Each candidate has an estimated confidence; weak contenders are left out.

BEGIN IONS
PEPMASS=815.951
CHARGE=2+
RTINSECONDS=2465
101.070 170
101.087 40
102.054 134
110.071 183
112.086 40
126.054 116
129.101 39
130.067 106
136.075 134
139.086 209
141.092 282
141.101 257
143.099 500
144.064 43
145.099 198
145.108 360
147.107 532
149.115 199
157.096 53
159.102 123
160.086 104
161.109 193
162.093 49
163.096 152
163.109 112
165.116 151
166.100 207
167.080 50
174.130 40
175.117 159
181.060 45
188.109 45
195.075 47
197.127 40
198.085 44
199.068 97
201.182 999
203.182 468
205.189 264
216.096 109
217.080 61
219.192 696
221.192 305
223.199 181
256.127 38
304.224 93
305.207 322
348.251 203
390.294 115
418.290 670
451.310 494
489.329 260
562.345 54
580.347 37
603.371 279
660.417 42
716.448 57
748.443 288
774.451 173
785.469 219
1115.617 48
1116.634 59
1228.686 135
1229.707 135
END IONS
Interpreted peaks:
E immonium: 102.054
tag ion: 305.207
a1: 390.294
b1: 418.290
y1: 451.310
b2: 489.329
y2-H2O: 562.345
y2: 580.347
b3: 603.371
b4: 716.448
y4: 748.443
b5-H3PO4: 785.469
y8-H3PO4: 1115.617
Ranked matches:
* (itraq8)-LANLS(ph)PAEK(itraq8) (prob. 0.99)
PTMs: an iTRAQ 8-plex tag on the N-terminus, phosphorylation on S5 and an iTRAQ 8-plex tag on K9 | Matched intensity: 25% | Bonds covered: 7 of 8 | Taxon: Drosophila melanogaster | Order taken from the database: P6-A7

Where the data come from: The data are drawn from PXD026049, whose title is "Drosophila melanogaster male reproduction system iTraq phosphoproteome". Species of origin: Drosophila melanogaster. Recorded for this sample: material: male reproductive system (testis, accessory gland, ejaculatory duct, ejaculatory bulb); extract: TiO2 phosphopeptide enrichment; mixed conditions: Wolbachia wMel-infected and uninfected males, 3 replicates each. The peptides result from digestion with trypsin. Measured on Q Exactive HF (HCD).